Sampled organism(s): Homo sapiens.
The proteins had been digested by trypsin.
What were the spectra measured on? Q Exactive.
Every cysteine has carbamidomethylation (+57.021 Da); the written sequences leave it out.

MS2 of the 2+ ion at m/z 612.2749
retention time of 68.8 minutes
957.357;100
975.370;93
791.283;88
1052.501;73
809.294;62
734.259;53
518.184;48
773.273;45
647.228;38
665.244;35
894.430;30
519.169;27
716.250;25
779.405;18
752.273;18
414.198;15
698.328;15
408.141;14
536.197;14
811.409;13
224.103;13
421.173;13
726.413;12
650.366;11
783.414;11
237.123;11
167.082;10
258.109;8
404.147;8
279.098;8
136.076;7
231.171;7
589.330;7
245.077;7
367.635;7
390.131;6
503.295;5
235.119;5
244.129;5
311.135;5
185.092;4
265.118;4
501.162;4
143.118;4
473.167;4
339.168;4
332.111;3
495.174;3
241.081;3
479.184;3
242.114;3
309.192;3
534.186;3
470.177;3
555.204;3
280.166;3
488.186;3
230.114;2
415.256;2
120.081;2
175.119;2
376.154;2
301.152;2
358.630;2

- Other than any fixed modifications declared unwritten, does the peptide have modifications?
  No, nothing to report.

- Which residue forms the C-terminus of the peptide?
  The residue is valine (V).

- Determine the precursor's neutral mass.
  The neutral mass is 1222.535 Da, from (m/z − 1.00728) × 2.

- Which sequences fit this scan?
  {"QEYDESGPSIV": "secure, 99%"}

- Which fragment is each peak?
  136.076 is imm Y; 167.082 is int. PS-H2O; 185.092 is int. PS; 224.103 is int. SGP-H2O; 230.114 is a2; 231.171 is y2; 241.081 is b2-NH3; 242.114 is int. SGP; 245.077 is int. DE; 258.109 is b2; 279.098 is int. YD; 332.111 is int. DES; 390.131 is int. EYD-H2O; 404.147 is b3-NH3; 408.141 is int. EYD; 415.256 is y4; 421.173 is b3; 495.174 is int. YDES; 518.184 is b4-H2O; 519.169 is b4-NH3; 536.197 is b4; 647.228 is b5-H2O; 665.244 is b5; 734.259 is b6-H2O; 752.273 is b6; 791.283 is b7-H2O; 809.294 is b7; 975.370 is b9-H2O